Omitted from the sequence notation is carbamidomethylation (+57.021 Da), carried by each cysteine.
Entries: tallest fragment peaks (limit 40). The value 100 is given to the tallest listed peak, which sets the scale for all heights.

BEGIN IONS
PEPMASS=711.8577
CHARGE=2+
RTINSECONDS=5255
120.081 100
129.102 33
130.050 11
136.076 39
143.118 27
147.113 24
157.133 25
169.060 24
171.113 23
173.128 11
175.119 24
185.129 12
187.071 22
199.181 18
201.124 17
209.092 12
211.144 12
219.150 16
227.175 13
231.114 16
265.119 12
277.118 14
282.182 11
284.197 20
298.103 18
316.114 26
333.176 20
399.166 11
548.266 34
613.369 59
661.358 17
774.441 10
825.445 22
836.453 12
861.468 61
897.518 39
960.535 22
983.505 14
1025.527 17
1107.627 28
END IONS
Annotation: 147.11 = y1, 333.18 = y3, 548.27 = y5, 774.44 = y7, 861.47 = y8, 960.54 = y9, 187.07 = b2, 316.11 = b3, 129.10 = y1-H2O, 169.06 = b2-H2O, 298.10 = b3-H2O, 173.13 = internal-SL-CO, 199.18 = internal-LL-CO, 201.12 = internal-SL, 227.18 = internal-LL, 277.12 = internal-EF, 120.08 = imm F
Ranked matches:
#1 EGEFVSLLSQGEK (high)
Elemental formula: C62H99N15O23 | Calculated mass: 1421.7038 Da | Error: -2.1 ppm | Cleavages seen: 8 of 12 | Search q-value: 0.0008 | Neutral mass: 1421.701 Da

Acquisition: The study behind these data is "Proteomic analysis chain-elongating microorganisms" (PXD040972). Conditions of this sample: organism: Clostridium kluyveri-dominated enrichment culture; material: cell pellet; medium: mineral medium. Protein digestion was performed with trypsin. Data were collected with HCD fragmentation on Q Exactive.